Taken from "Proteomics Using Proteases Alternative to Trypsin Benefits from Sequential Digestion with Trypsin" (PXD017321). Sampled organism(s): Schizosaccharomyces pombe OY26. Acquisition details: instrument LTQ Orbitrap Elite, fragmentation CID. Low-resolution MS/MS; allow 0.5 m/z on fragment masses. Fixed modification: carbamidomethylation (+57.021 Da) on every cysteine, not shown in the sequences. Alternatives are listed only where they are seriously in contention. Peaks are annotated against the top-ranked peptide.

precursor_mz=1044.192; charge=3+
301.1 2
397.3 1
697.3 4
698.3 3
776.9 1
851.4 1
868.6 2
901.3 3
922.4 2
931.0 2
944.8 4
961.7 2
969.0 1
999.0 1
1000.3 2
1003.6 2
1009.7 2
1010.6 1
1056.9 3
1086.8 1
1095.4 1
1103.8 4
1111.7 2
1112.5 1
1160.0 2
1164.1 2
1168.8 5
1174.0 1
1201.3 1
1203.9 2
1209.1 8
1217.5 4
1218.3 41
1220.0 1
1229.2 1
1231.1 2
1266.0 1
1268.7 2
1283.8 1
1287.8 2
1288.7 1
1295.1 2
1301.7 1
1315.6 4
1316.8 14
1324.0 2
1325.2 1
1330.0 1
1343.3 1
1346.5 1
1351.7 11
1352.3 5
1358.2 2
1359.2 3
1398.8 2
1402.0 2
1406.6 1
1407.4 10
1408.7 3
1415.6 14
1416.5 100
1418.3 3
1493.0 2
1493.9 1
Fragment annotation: y7 = 697.3, b20 2+ = 1103.8, b22 2+ = 1217.5, b24 2+ = 1315.6, b25 2+ = 1351.7, b26 2+ = 1415.6
Proposed peptide: DKQLAAVFHTHGGPENVKFEEVPVAEPGQ
P(correct): 90%
Monoisotopic mass: 3129.5520 Da; Share of listed intensity explained: 13%; Bond coverage: 5 of 28; Precursor neutral mass: 3129.554 Da; Order not fixed by the main ion series: D1-E20, E21-V22, P23-V24, P27-Q29